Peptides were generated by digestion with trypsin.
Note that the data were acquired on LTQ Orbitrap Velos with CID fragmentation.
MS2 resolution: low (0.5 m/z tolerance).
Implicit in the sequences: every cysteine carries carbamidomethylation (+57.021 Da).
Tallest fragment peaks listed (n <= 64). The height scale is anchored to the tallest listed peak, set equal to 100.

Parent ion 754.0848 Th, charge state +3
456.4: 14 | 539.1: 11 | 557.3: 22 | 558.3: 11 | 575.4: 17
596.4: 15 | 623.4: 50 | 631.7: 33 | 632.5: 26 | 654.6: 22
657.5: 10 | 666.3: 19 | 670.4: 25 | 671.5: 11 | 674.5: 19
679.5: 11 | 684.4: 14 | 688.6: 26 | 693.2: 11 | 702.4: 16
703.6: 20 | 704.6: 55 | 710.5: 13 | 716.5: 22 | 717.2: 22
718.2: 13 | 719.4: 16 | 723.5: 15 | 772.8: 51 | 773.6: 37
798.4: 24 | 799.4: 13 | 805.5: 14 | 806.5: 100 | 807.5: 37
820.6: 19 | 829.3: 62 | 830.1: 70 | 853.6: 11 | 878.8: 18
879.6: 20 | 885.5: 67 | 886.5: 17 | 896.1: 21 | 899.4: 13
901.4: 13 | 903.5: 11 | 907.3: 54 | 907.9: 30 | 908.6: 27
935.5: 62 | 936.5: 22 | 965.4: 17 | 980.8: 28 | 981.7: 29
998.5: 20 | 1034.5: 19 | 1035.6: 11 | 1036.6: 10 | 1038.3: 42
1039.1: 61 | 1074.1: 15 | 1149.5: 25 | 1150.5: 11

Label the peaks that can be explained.
456.4 [y4]; 557.3 [y5 +T]; 670.4 [y6 +L]; 798.4 [y8 +GA]; 885.5 [y9 +S]; 998.5 [y10 +L]; 704.6 [y13++ +R(+10)NE]; 772.8 [y14++ +H]; 829.3 [y15++ +L]; 907.3 [y17++ +GV]; 1074.1 [y20++ +ADF]; 716.5 [b7]; 853.6 [b8 +H]; 631.7 [b11++ +R(+10)NE]; 688.6 [b12++ +L]; 558.3 [y5 iso1]; 671.5 [y6 iso1]; 799.4 [y8 iso1]; 886.5 [y9 iso1]

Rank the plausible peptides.
  LADFGVLHR(+10)NELSGALTGLTR(+10), 99%

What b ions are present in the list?
b7, b8, b11 and b12.

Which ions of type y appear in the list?
y4, y5, y6, y8, y9, y10, y13, y14, y15, y17 and y20.